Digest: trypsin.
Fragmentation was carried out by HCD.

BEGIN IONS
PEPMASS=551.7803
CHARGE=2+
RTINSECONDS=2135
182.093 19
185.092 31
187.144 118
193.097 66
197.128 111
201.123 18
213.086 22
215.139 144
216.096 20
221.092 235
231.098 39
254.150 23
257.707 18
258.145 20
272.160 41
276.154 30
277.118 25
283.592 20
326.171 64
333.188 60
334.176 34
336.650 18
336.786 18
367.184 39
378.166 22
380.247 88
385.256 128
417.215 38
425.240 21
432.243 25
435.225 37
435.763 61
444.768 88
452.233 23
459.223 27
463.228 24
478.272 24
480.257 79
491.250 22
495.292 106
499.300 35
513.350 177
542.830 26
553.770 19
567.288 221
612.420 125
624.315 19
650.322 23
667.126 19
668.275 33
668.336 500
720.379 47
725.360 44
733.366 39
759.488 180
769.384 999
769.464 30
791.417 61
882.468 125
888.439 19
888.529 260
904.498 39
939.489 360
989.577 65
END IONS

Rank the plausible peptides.
1. YGITTSFGTR (prob. 0.99)

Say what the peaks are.
333.188 is y3, 480.257 is y4, 567.288 is y5, 668.336 is y6, 769.384 is y7, 882.468 is y8, 939.489 is y9, 221.092 is b2, 334.176 is b3, 435.225 is b4, 463.228 is y4-NH3, 650.322 is y6-H2O, 417.215 is b4-H2O, 193.097 is a2, 187.144 is internal IT-CO, 197.128 is internal IT-H2O, 215.139 is internal IT, 254.150 is internal GIT-H2O, 272.160 is internal GIT

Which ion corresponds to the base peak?
The ion observed at m/z 769.384 is y7. It represents the last 7 residues (TTSFGTR), charge 1+.

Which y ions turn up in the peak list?
y3, y4, y5, y6, y7, y8 and y9.